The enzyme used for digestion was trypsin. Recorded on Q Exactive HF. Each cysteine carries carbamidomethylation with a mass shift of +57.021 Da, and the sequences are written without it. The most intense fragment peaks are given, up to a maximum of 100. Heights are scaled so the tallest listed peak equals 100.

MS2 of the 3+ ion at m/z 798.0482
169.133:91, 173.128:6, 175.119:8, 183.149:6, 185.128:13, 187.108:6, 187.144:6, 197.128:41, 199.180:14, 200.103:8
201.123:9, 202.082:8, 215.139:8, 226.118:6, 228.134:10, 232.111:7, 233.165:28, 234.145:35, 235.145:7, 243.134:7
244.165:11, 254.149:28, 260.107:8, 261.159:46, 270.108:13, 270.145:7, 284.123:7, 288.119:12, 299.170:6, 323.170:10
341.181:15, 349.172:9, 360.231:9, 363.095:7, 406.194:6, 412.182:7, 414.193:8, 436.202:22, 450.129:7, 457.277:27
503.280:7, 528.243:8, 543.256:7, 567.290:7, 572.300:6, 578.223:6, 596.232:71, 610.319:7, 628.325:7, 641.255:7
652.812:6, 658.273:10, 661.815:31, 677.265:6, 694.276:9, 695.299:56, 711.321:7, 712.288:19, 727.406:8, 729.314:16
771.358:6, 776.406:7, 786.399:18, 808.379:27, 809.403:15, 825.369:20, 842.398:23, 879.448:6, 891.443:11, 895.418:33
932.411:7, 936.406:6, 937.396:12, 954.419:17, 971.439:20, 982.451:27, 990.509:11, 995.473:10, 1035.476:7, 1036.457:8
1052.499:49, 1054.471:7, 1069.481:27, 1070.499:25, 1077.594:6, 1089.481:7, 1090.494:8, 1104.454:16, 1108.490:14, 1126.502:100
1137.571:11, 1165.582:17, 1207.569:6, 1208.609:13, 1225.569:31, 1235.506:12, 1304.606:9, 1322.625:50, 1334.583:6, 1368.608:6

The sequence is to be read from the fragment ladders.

Converting the precursor at m/z 798.0482 (3+) to neutral mass gives 2391.123 Da.

Stepping through the y ions from the C-terminus, beginning from water plus a proton (19.018):
y2 234.145: +215.127 = a gap that fits K + S (order open)
y3 349.172: +115.027 = D
y4 436.202: +87.030 = S
y5 596.232: +160.030 = C(+57.02)
y6 695.299: +99.067 = V
y7 808.379: +113.080 = L/I
y8 895.418: +87.039 = S
y9 982.451: +87.033 = S
y10 1069.481: +87.030 = S
y11 1126.502: +57.021 = G
y12 1225.569: +99.067 = V
y13 1322.625: +97.056 = P
Intact peptide (MH+) less the final y ion: 1069.51 = a stretch that the mass alone does not identify

From a start of one proton (1.007), the b ions read from the N-terminal end:
b2 185.128: +184.121 = a gap that fits A + L/I (order open)
b4 414.193: +229.065 = a gap that fits D + N (order open)
b5 528.243: +114.050 = N
b7 729.314: +201.071 = a gap that fits N + S (order open)
b8 842.398: +113.084 = L/I
b9 971.439: +129.041 = E
b10 1070.499: +99.060 = V

So far the sequence reads (184.121 Da)(229.065 Da)N(201.071 Da)LEVPVGSSSLVCSD(215.127 Da), with masses in place of the unread parts. Read L as L or I.

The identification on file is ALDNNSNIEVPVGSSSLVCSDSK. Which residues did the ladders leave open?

184.121: AL, 184.121 by calculation
229.065: DN, 229.070 by calculation
201.071: SN, 201.075 by calculation
215.127: SK, 215.127 by calculation
Total: 2391.122 Da calculated, 2391.123 Da from the precursor.

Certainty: firm
Fragment assignments:
1126.502 → y11
169.133 → int(VP-28)
596.232 → y5
695.299 → y6
1322.625 → y13
1052.499 → b10-18
197.128 → int(VP)
234.145 → y2
895.418 → y8
661.815 → y13(2+)
1225.569 → y12
254.149 → int(PVG)
982.451 → y9
808.379 → y7
1069.481 → y10
1070.499 → b10
842.398 → b8
436.202 → y4
971.439 → b9
825.369 → b8-17
712.288 → b7-17
954.419 → b9-17
729.314 → b7
341.181 → int(PVGS)
1108.490 → y11-18
185.128 → b2
228.134 → int(NI)
349.172 → y3
201.123 → int(SL)
1304.606 → y13-18
260.107 → int(VC)
215.139 → int(IE-28)
414.193 → b4
202.082 → int(NS)
528.243 → b5
243.134 → int(IE)
232.111 → int(VC-28)
450.129 → int(CSDS)
363.095 → int(CSD)
173.128 → int(SL-28)
578.223 → y5-18
1207.569 → y12-18
652.812 → y13-18(2+)